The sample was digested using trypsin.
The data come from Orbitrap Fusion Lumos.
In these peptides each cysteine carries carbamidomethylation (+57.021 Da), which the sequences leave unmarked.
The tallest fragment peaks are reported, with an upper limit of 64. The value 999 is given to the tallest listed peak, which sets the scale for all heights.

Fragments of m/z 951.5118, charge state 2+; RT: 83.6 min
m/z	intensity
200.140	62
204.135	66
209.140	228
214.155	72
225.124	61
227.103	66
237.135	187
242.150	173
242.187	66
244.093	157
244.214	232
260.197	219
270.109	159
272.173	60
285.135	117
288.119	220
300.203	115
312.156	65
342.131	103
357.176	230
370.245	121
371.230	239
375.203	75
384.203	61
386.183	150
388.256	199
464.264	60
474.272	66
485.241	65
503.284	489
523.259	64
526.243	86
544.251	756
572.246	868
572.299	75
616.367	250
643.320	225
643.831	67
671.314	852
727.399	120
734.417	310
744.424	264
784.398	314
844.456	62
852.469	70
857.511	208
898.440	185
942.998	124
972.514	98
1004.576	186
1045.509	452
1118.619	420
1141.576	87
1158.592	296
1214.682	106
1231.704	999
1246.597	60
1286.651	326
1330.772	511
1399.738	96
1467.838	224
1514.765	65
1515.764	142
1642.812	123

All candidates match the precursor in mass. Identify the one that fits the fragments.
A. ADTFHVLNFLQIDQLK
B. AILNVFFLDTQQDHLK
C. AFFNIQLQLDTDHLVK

Answer: A
Matched ions (b and y): 25 for A, 2 for B and 0 for C.

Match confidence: 99%
Fragment matches: y2 = 260.197, y3 = 388.256, y4 = 503.284, y5 = 616.367, y6 = 744.424, y7 = 857.511, y8 = 1004.576, y9 = 1118.619, y10 = 1231.704, y11 = 1330.772, y12 = 1467.838, y12²⁺ = 734.417, b3 = 288.119, b5 = 572.246, b6 = 671.314, b7 = 784.398, b8 = 898.440, b9 = 1045.509, b9²⁺ = 523.259, b10 = 1158.592, b11 = 1286.651, b11²⁺ = 643.831, b12 = 1399.738, b13 = 1514.765, b14 = 1642.812, y2-H2O = 242.187, y3-H2O = 370.245, y3-NH3 = 371.230, y6-NH3 = 727.399, y10-NH3 = 1214.682, b3-H2O = 270.109, b10-NH3 = 1141.576, a5 = 544.251, a6 = 643.320, precursor-NH3²⁺ = 942.998, int(HV-CO) = 209.140, int(LQ-CO) = 214.155, int(HV) = 237.135, int(LQ) = 242.150, int(DQ) = 244.093, int(FH) = 285.135, int(QID) = 357.176, int(LNF) = 375.203, int(FHV) = 384.203, int(TFH) = 386.183, int(HVLN) = 464.264, int(VLNF) = 474.272